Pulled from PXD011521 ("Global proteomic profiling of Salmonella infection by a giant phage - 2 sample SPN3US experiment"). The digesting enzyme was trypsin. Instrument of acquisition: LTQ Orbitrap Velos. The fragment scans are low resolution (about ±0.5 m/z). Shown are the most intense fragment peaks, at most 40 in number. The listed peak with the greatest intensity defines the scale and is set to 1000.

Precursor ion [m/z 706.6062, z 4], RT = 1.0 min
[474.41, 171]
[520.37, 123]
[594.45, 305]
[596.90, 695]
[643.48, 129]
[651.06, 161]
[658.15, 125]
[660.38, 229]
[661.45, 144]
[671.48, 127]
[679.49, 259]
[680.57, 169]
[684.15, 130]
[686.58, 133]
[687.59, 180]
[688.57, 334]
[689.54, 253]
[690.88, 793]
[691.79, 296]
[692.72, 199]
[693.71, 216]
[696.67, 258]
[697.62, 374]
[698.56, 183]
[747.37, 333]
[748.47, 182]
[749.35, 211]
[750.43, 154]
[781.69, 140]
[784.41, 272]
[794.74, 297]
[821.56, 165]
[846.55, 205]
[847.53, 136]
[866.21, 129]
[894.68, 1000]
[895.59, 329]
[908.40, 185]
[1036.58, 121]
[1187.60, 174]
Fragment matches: y4 (474.41), y6 +AD (660.38), y7 +S (747.37), y8 +V (846.55), y11 +PED (1187.60), y11^2 (594.45), y14^2 +FVK (781.69), y16^2 +PE (894.68), y16^3 (596.90), y22^3 (794.74), b6 (679.49), b8 +AA (821.56), b9 +S (908.40), b10 +K (1036.58), b22^3 (784.41), y7 iso1 (748.47), y8 iso1 (847.53)
Suggested sequence: [Gln->pyro-Glu]-QLAM[Oxidation]HVAASKPEFVKPEDVSADVVEK (99%)
Mods: cyclisation to pyroglutamate on the N-terminus and oxidation on M4 | Formula: C125H199N31O41S | Monoisotopic mass: 2822.4160 Da | Error: -7.2 ppm | Share of listed intensity explained: 49% | Bonds covered: 11 of 25 | Order taken from the database: Q1-M4, H5-V6, P11-E12, F13-K15, P16-D18, A21-D22, V23-K26